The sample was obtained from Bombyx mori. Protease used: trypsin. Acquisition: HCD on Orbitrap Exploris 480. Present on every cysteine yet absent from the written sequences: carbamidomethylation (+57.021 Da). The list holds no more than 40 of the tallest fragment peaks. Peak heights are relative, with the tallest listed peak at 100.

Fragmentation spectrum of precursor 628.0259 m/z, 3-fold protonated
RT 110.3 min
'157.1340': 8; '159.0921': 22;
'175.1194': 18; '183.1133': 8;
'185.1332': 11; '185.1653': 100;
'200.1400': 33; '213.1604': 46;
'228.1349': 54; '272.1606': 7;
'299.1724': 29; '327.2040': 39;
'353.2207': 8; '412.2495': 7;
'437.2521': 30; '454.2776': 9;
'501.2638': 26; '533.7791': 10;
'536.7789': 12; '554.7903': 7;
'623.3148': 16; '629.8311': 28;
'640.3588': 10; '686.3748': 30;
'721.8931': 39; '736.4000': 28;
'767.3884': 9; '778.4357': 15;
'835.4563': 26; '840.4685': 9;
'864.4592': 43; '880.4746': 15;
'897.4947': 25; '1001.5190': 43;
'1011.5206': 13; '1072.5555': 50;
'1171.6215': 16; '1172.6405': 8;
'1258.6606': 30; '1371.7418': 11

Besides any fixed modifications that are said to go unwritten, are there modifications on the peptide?
None to report.

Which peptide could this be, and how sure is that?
{"VLNLALSVAHQLADVYR": "99%"}

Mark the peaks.
y1 175.1194, a2 185.1653, LN-28 internal 200.1400, b2 213.1604, LN internal 228.1349, ALS internal 272.1606, NLA internal 299.1724, b3 327.2040, y3 437.2521, y8^2 501.2638, y9^2 536.7789, y5 623.3148, y11^2 629.8311, y12^2 686.3748, y13^2 721.8931, y6 736.4000, y14^2 778.4357, y15^2 835.4563, y7 864.4592, y8 1001.5190, y9 1072.5555, y10 1171.6215, y11 1258.6606, y12 1371.7418

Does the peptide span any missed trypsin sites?
Missed sites: 0.

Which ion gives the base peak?
The ion a2 accounts for m/z 185.1653: the first 2 residues (VL), charge 1+, minus CO.

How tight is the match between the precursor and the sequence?
Referenced to the computed m/z of 628.0230, the error is +4.6 ppm.

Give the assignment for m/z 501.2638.
The ion at m/z 501.2638 is y8^2, corresponding to the last 8 residues (HQLADVYR), charge 2+.